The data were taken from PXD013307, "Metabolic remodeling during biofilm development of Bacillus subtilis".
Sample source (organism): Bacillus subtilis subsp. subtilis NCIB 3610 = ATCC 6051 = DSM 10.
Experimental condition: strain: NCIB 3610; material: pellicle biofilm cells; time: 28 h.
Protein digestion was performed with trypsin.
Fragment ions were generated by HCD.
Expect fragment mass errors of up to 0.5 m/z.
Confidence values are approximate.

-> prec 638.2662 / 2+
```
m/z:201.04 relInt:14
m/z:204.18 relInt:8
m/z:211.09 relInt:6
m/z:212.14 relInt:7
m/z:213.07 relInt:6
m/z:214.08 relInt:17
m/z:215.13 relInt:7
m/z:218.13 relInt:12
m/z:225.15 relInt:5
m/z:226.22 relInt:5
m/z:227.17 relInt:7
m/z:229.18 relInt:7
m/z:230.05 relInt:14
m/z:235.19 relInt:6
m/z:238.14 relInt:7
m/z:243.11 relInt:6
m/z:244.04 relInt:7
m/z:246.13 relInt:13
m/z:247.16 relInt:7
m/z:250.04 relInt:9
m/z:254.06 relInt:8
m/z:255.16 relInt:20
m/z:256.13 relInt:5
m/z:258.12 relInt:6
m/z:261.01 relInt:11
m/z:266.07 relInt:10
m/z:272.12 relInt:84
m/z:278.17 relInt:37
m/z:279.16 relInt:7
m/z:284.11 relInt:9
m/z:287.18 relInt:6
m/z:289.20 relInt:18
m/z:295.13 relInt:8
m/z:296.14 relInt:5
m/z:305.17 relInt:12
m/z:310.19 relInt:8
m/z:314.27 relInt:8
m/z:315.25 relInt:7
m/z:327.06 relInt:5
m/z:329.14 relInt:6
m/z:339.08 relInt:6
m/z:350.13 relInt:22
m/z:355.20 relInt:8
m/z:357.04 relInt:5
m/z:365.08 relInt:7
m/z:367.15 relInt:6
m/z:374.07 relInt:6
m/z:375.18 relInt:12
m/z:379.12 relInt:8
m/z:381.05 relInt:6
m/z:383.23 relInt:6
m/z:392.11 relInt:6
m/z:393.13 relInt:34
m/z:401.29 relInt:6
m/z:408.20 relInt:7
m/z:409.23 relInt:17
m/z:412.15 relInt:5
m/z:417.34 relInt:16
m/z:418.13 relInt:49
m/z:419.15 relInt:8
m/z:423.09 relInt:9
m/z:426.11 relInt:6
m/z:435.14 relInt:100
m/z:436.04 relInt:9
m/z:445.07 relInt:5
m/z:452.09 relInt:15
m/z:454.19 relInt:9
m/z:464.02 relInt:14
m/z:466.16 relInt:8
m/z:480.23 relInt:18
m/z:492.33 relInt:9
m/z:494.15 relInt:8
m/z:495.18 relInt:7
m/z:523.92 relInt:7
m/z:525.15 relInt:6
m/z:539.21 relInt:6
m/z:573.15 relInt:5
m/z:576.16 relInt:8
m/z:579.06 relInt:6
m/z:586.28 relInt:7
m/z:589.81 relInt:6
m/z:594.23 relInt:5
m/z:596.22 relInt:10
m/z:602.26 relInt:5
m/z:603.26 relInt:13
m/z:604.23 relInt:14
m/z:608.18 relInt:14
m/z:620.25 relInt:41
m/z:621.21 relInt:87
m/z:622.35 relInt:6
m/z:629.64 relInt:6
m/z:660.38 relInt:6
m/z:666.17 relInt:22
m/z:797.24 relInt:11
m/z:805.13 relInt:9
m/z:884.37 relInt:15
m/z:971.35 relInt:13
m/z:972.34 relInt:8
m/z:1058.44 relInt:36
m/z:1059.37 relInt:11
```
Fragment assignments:
218.13,b2
229.18,y2-17
246.13,y2
305.17,b3
374.07,b4-18
392.11,b4
409.23,y3
480.23,y4
666.17,y5
797.24,y6
884.37,y7
971.35,y8
972.34,y8 13C
1058.44,y9
1059.37,y9 13C
ID: GC[Carbamidomethyl]SSSMWAYAR (prob. 90%)
PTMs: carbamidomethylation on C2
Formula: C53H78N16O17S2
Bond coverage: 8 of 10
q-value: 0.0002
Source protein: Polyketide synthase PksJ (pksJ, P40806)
Species: Bacillus subtilis